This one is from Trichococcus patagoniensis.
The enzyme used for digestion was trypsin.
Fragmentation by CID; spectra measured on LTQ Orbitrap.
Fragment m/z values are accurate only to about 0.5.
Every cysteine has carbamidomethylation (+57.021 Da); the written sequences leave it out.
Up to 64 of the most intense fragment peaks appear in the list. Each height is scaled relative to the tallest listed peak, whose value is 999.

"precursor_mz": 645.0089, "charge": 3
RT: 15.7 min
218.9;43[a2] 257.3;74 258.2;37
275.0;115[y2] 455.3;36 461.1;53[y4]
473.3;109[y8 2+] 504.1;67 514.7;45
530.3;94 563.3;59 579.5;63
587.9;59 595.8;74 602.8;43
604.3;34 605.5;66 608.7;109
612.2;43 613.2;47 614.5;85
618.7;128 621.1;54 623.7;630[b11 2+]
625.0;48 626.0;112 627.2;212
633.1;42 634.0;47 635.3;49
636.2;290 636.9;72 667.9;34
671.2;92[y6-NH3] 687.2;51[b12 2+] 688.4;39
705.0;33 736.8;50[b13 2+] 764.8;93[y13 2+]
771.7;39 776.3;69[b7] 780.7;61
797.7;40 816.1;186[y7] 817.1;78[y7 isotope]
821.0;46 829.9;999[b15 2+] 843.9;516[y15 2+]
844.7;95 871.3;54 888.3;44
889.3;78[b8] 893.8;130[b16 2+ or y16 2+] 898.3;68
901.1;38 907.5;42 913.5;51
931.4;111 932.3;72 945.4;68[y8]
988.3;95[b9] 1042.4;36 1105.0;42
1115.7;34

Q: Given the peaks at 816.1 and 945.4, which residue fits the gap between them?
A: Spacing 129.3 -> glutamate (E), residue mass 129.0.

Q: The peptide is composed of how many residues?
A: Number of residues: 17.

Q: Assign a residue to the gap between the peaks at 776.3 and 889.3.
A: Observed difference: 113.0. Matching residue: leucine or isoleucine (L/I). Residue mass: 113.1.

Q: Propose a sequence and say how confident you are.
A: M(ox)VSANKELVEKQVADQK (very high, 99%)

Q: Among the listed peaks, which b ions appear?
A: b7, b8, b9, b11, b12, b13 and b15.

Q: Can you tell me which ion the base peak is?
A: The peak at m/z 829.9 is b15 2+: the first 15 residues (MVSANKELVEKQVAD), charge 2+.

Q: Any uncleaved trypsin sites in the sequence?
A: Cleavage was missed after K6 and K11, for a total of 2.

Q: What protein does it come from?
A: Peptidoglycan hydrolase CwlO-like protein (C8U37_10364, A0A2T5IPG4), residues 143 to 159.